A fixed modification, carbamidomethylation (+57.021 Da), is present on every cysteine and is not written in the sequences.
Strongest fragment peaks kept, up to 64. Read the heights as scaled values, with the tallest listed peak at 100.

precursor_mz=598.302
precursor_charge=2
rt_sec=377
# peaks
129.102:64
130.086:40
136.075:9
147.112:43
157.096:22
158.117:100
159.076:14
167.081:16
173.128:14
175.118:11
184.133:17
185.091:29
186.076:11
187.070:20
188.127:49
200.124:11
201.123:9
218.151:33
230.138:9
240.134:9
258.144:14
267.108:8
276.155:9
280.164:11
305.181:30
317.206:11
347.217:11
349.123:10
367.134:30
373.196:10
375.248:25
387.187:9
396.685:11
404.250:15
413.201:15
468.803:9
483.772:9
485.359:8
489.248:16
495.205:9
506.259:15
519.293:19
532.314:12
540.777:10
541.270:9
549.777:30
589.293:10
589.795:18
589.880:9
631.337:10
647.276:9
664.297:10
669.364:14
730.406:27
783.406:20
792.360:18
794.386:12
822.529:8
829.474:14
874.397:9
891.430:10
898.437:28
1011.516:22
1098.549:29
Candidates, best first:
* PSLDNHQVSAK (confidence 99%)
Chemical formula: C50H82N16O18
Calculated monoisotopic mass: 1194.5993 Da
Share of listed intensity explained: 56%
Measured neutral mass: 1194.589 Da
Residues whose order the peaks leave open: none
Fragment annotation:
147.112: y1 +K
218.151: y2 +A
305.181: y3 +S
404.250: y4 +V
669.364: y6 +HQ
783.406: y7 +N
898.437: y8 +D
1011.516: y9 +L
506.259: y9^2
1098.549: y10 +S
549.777: y10^2
185.091: b2 +PS
413.201: b4 +LD
664.297: b6 +NH
792.360: b7 +Q
396.685: b7^2
891.430: b8 +V
129.102: y1-H2O
130.086: y1-NH3
201.123: y2-NH3
258.144: y5-NH3^2
540.777: y10-H2O^2
541.270: y10-NH3^2
167.081: b2-H2O
280.164: b3-H2O
647.276: b6-NH3
874.397: b8-NH3
157.096: a2
589.293: precursor-H2O^2
589.795: precursor-NH3^2
159.076: internal SA
367.134: internal DNH

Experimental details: The sample was prepared from Homo sapiens. Sample details: run type: fraction series; strain: HEK293; material: cells; dose: 1 mg peptide; fraction: 03. The method of fragmentation was HCD.